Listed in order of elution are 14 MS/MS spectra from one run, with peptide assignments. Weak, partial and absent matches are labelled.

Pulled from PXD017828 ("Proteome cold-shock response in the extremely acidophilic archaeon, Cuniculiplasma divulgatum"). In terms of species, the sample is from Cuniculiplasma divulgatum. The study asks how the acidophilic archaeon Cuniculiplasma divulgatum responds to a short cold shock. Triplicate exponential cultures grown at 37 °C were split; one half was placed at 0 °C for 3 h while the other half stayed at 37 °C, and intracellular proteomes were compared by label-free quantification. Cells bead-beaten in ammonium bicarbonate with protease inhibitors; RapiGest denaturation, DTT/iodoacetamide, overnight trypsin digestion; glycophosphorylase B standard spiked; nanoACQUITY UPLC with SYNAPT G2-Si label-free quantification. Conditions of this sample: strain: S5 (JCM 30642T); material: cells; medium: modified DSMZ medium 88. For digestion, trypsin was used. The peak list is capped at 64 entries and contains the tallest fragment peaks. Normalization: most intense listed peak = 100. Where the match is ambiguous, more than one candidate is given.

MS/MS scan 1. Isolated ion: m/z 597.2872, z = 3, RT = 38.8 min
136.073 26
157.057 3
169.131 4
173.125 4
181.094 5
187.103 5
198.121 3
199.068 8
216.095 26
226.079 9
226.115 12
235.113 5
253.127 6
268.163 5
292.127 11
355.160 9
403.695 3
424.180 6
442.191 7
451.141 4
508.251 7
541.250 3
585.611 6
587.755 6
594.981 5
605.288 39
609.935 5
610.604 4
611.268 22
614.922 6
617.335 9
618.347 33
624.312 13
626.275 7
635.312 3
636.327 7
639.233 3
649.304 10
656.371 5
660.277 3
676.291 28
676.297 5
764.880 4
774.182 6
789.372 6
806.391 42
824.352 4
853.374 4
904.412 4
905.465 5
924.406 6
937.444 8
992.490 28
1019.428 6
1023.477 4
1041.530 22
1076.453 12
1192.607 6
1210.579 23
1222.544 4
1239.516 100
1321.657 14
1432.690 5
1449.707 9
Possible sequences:
1) NEPQESISVSEADKEK: probable
Marked peaks: y7 (806.391); y9 (992.490); y12 (1321.657); internal EPQ (355.160); y13 (1449.707); internal PQES (442.191); y7-NH3 (789.372); y11 (1192.607); y13-NH3 (1432.690); y8 (905.465); y14-H2O²⁺ (764.880); y7²⁺ (403.695)

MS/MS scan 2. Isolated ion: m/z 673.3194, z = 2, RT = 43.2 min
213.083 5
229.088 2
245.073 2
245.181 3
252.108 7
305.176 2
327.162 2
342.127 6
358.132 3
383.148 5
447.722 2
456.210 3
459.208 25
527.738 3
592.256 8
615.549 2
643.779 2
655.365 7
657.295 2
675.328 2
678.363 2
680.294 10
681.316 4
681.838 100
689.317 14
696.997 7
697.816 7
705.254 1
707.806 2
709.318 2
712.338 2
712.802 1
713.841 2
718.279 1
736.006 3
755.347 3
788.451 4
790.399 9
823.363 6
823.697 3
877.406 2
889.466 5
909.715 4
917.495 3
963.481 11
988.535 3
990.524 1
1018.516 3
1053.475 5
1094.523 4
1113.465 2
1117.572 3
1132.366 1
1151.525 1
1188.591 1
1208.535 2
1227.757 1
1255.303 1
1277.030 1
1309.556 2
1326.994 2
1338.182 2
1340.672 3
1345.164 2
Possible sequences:
1) NHMPDQSFIEK: possible
Marked peaks: y8 (963.481); b2 (252.108); b3 (383.148); y9 (1094.523)

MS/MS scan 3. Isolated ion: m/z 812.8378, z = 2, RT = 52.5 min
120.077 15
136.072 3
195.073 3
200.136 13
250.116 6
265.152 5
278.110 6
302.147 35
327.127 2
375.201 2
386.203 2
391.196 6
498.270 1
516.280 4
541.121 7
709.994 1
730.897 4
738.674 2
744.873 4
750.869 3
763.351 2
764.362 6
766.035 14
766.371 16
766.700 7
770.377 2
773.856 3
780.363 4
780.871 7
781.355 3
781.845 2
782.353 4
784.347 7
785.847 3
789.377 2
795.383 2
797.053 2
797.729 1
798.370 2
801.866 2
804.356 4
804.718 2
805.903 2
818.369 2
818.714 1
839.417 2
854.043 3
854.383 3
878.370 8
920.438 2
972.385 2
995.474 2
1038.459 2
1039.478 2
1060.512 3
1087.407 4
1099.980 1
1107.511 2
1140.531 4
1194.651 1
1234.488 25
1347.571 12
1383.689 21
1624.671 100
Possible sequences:
1) NYIFDDESDYSEK: probable
Marked peaks: precursor (1624.671); y10 (1234.488); y11 (1347.571); b2 (278.110); a2 (250.116); b3 (391.196); y9 (1087.407); y8 (972.385)

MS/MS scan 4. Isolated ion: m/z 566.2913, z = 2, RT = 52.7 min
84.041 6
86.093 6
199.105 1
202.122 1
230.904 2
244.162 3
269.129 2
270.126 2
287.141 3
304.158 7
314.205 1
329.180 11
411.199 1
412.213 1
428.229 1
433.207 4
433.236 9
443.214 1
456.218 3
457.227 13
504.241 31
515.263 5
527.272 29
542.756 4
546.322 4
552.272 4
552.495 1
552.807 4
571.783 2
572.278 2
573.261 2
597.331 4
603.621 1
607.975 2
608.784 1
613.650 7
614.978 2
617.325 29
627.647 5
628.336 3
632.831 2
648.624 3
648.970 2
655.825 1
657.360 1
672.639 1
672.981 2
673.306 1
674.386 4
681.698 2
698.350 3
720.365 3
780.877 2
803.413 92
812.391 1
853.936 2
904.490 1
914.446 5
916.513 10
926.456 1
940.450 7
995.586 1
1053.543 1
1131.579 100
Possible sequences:
1) SIQWIAEER: confident
Marked peaks: precursor (1131.579); y6 (803.413); y4 (504.241); y5 (617.325); y7-H2O²⁺ (457.227); b3 (329.180); b8-NH3 (940.450); y2 (304.158); y7-NH3 (914.446); b4 (515.263); y3 (433.207); b5 (628.336); internal IAEE (443.214); internal IQW (428.229)

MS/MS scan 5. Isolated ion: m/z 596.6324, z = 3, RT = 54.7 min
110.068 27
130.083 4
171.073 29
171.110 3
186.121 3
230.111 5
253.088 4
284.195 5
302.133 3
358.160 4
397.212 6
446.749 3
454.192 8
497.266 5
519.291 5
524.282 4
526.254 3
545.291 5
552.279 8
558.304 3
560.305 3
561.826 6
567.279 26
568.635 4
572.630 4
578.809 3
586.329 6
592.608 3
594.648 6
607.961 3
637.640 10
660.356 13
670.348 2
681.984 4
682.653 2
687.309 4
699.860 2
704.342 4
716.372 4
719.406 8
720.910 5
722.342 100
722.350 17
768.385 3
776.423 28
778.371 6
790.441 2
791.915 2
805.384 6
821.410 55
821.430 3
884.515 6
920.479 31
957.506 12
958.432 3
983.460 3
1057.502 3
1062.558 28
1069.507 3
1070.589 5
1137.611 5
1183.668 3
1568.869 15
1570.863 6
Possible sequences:
1) MIHGTIDETAISPFAGK: probable
Marked peaks: b16²⁺ (821.410); y7 (719.406); y5 (519.291); b10 (1069.507); b10-H2O²⁺ (526.254); b7 (768.385); y8 (790.441)

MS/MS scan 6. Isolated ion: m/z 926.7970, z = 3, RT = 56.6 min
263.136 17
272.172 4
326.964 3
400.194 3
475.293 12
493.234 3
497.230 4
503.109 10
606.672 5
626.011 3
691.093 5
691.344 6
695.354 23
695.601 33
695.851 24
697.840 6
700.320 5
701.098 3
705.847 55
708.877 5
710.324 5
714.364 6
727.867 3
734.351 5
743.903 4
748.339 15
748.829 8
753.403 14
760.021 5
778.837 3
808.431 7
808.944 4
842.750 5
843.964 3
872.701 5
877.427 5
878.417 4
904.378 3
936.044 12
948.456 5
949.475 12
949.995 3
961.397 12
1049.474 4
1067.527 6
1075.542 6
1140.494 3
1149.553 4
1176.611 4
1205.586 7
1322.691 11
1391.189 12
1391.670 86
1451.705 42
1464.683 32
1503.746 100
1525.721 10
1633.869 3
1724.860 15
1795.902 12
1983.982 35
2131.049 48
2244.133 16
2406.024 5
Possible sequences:
1) KPLPAMILHGNSSSVTAIGNDYSYDK: possible
Marked peaks: y8 (961.397); b16-H2O²⁺ (808.431); b14-NH3²⁺ (708.877); b17-H2O²⁺ (843.964); y7 (904.378); b16 (1633.869)

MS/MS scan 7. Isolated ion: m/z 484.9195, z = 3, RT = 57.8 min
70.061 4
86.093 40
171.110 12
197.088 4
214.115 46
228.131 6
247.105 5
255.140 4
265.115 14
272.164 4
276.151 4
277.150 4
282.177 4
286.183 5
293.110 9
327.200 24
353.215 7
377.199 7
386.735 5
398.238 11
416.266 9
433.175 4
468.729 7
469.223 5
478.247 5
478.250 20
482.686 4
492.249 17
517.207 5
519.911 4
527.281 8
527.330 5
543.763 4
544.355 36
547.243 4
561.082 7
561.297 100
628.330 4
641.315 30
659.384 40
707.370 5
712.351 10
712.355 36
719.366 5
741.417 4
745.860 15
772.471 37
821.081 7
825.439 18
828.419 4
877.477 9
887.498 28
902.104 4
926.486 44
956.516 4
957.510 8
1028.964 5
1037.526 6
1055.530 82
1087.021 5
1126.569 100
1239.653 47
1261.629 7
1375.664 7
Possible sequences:
1) VNLAETLAYTTEK: probable
Marked peaks: y10 (1126.569); y9 (1055.530); y11 (1239.653); b2 (214.115); y8 (926.486); y5 (641.315); b3 (327.200); y4 (478.250); y7 (825.439); b4 (398.238); y6 (712.351); b5 (527.281); b9-H2O (957.510); y3 (377.199); y9-H2O (1037.526); b7 (741.417); y2 (276.151); b6 (628.330)

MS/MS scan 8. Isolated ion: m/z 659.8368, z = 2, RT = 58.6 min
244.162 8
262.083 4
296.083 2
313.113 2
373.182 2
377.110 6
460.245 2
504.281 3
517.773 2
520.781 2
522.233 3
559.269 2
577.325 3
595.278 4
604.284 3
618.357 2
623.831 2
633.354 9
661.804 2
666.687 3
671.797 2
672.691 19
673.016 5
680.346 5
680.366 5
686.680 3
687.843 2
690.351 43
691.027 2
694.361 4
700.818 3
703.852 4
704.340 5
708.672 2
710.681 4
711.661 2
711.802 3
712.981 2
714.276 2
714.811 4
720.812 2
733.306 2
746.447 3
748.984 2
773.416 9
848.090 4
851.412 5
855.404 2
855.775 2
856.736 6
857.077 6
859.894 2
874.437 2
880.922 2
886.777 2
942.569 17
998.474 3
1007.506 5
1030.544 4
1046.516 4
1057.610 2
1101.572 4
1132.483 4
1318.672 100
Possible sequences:
1) M[Oxidation]NDPVIFLEPK: probable
Marked peaks: y8 (942.569); y5 (633.354); y2 (244.162); b3 (377.110); b2 (262.083); y6 (746.447); y10-H2O²⁺ (577.325); b3-CH4SO (313.113); y9 (1057.610); y9-NH3²⁺ (520.781)

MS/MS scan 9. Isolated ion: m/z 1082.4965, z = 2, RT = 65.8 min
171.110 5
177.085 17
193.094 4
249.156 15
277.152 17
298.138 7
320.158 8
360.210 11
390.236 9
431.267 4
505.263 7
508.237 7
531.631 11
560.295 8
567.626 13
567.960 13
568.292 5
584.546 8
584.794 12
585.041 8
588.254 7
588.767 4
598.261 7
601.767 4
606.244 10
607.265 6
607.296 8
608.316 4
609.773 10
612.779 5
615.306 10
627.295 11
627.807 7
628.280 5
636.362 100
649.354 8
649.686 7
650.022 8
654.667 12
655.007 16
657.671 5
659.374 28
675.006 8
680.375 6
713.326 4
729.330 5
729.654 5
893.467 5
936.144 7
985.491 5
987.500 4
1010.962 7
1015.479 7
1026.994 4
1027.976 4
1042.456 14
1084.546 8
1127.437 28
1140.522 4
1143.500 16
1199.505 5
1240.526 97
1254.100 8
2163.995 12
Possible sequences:
1) GYATDVLWNEPPTEEWEK: possible
Marked peaks: y10-H2O (1240.526); precursor (2163.995); y8 (1015.479); b6 (607.265); a2 (193.094)

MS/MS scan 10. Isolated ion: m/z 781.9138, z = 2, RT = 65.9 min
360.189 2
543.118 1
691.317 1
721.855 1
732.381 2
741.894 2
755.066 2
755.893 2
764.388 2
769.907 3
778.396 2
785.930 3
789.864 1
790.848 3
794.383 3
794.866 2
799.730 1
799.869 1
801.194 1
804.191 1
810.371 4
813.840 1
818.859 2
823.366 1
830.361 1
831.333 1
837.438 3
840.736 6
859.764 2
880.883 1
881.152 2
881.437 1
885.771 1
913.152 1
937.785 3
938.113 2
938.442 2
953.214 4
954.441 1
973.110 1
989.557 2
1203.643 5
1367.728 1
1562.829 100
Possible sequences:
1) VPYVDGMVVLDTVR: possible
Marked peaks: precursor (1562.829); y11 (1203.643); y13²⁺ (732.381); b3 (360.189); y9 (989.557)

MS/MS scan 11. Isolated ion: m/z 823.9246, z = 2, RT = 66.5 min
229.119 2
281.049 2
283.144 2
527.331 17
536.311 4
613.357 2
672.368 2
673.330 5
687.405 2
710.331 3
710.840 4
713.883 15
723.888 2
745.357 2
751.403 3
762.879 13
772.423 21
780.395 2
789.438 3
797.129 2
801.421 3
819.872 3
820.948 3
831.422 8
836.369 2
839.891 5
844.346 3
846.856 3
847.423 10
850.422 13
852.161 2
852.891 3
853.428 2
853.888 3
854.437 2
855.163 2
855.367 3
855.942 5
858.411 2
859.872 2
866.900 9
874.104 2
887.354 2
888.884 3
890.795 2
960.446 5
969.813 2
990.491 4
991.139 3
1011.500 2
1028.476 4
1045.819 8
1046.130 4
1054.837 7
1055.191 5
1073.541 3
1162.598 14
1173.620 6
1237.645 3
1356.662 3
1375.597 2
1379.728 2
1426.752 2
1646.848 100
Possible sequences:
1) LIFAEIGTEPENWK: probable
Marked peaks: precursor (1646.848); y8 (960.446); y5 (673.330); y12²⁺ (710.840); y9 (1073.541); b6 (687.405)

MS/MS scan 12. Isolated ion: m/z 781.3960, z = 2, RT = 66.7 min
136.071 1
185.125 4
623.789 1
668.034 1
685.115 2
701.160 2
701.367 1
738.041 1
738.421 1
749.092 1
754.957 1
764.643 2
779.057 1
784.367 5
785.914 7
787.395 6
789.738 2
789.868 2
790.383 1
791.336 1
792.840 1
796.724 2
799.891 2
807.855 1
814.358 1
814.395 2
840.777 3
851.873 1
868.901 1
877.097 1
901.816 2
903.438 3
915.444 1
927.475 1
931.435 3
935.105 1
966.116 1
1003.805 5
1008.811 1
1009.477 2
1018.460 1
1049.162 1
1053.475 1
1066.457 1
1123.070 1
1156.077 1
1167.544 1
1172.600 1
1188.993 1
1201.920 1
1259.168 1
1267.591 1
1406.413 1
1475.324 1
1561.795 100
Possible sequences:
1) ALIPYTGFDHISVE: possible
Marked peaks: precursor (1561.795); b2 (185.125); y8 (903.438); y10 (1167.544); y11-H2O²⁺ (623.789)

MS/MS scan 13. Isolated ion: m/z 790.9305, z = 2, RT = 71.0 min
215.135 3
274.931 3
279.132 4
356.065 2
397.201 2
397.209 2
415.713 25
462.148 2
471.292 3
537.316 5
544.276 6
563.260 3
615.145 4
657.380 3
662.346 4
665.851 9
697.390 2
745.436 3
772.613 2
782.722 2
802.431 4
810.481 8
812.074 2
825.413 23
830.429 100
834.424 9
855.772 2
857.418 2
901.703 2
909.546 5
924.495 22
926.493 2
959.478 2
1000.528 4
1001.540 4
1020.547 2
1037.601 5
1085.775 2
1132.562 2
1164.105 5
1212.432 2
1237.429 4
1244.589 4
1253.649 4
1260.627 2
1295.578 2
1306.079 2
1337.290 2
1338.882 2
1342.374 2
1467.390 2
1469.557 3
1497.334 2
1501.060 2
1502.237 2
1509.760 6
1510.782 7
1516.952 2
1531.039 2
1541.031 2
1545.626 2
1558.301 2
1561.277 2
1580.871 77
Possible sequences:
1) TLIDTLPQFYITR: probable
Marked peaks: precursor (1580.871); y7 (924.495); y10 (1253.649); b6 (657.380); b2 (215.135); y8-NH3 (1020.547)

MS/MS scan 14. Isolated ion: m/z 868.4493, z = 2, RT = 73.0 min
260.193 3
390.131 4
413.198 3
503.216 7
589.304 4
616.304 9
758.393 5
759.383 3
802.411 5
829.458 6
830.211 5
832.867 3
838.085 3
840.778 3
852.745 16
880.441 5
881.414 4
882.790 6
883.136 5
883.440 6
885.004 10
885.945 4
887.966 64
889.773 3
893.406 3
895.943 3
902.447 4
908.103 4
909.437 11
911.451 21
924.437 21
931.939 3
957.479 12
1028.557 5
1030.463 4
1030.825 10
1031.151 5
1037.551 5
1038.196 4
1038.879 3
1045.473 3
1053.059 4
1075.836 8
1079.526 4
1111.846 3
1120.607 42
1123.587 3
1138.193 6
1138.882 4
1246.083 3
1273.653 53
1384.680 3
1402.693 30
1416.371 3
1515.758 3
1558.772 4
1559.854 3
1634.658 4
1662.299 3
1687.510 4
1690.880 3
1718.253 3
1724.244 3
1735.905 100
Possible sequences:
1) MEELIPYDPQFIIK: probable
Marked peaks: y9 (1120.607); b5 (616.304); b4 (503.216); b3 (390.131); y2 (260.193)